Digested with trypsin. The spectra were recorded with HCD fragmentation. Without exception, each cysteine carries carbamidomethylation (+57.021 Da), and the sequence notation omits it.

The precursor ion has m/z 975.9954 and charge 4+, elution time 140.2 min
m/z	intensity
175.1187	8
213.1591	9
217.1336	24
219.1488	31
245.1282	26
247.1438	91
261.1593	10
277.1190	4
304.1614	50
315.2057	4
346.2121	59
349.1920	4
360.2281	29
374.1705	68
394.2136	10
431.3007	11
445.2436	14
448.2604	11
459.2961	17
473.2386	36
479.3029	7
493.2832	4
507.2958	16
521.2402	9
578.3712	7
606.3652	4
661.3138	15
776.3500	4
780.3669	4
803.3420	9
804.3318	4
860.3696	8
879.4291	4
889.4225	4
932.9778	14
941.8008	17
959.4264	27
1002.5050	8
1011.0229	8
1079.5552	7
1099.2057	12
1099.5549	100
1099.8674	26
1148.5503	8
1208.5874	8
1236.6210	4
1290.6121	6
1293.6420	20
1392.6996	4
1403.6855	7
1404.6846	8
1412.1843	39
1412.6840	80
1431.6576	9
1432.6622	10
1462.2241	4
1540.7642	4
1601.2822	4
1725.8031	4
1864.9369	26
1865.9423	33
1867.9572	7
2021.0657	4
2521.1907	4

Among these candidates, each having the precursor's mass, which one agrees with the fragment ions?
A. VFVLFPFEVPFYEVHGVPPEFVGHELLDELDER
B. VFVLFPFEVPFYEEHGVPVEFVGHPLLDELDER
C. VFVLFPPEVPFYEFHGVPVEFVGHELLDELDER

It is B, VFVLFPFEVPFYEEHGVPVEFVGHPLLDELDER.

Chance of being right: 0.99
Matched peaks: y1 175.1187, int(VL) 213.1591, int(FP-CO) 217.1336, a2 219.1488, int(FP) 245.1282, b2 247.1438, int(LF) 261.1593, int(FE) 277.1190, y2 304.1614, b3 346.2121, int(FVL) 360.2281, int(PFE) 374.1705, a4 431.3007, b4 459.2961, int(PFEV) 473.2386, int(FVLF) 507.2958, int(FPFE) 521.2402, a5 578.3712, b5 606.3652, y5 661.3138, y6 776.3500, y7 889.4225, y16^2 932.9778, y24^3 941.8008, y8 1002.5050, y18^2 1011.0229, y19^2 1079.5552, y28^3 1099.2057, y9 1099.5549, y21^2 1208.5874, y10 1236.6210, y11 1293.6420, y12 1392.6996, y24-NH3^2 1403.6855, y24^2 1412.1843, y24^2+i 1412.6840, y16 1864.9369, y16+i 1865.9423, y18 2021.0657